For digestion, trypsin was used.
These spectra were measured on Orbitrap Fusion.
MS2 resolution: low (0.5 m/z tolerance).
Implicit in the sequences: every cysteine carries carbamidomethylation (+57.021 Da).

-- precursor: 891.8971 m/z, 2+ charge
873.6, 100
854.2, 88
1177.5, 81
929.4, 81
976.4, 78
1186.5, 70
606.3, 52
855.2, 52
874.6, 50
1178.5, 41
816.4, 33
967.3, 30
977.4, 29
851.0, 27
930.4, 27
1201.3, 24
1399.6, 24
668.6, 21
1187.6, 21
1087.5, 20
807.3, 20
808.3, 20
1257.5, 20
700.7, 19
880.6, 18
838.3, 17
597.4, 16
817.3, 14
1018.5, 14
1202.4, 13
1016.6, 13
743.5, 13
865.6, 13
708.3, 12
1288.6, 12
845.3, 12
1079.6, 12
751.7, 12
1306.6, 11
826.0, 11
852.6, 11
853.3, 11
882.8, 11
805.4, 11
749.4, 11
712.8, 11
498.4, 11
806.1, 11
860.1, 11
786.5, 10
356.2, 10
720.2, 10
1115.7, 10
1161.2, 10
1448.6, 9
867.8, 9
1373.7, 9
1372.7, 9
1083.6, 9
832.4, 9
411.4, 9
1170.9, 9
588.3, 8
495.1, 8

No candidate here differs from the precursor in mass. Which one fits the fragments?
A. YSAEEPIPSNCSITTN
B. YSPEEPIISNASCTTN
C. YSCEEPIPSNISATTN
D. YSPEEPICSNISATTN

Which one? B, YSPEEPIISNASCTTN. For the b and y ions, the match counts are 1 for A, 12 for B, 8 for C and 9 for D.

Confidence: 0.99
Annotation:
y_4 495.1
b_5-H2O 588.3
b_5 606.3
b_7 816.4
b_7+i 817.3
y_8 854.2
y_8+i 855.2
prec-H2O^2 882.8
b_8 929.4
b_8+i 930.4
y_9 967.3
b_9 1016.6
y_11 1177.5
y_11+i 1178.5
b_11 1201.3
b_11+i 1202.4
b_12 1288.6
y_12 1306.6
b_13 1448.6